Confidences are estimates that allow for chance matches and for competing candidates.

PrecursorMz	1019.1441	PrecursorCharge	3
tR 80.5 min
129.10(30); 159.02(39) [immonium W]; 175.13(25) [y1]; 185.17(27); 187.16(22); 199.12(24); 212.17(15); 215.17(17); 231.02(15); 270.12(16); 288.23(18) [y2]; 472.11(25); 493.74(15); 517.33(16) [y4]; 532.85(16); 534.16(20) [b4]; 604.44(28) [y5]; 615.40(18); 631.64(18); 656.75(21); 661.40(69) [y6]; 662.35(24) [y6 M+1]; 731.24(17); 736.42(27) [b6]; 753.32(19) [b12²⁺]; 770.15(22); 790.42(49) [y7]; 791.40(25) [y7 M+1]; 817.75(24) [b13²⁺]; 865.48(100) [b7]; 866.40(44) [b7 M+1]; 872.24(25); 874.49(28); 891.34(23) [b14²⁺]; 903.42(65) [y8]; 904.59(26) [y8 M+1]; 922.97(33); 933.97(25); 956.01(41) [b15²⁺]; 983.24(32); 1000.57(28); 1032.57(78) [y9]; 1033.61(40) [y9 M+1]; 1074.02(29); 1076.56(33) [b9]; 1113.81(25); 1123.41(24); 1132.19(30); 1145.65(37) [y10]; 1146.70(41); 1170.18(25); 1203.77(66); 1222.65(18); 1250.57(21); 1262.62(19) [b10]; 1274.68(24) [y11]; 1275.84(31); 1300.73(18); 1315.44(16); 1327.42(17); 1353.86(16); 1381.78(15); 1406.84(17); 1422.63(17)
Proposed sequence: VYRDTTEPNWNEEFEIELEGSQTLR, probability 0.99
Modifications: none
Chemical formula: C133H199N35O48
Monoisotopic mass: 3054.4207 Da
Error: -3.3 ppm
Cleavages seen: 17 of 24
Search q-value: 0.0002
Taxon: Mus musculus
Neutral mass: 3054.410 Da
Residues the ladder does not order: V1-D4, P8-N9, N11-E12, Q22-T23

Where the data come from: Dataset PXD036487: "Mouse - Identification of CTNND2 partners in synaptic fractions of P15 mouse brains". Sample species: Mus musculus. Experimental condition: strain: Swiss; material: brain synaptic membrane fraction; time: postnatal day 15. Enzymatic digestion was performed using trypsin. Note that the data were acquired on Orbitrap Fusion with HCD fragmentation. Low-resolution MS/MS; allow 0.5 m/z on fragment masses.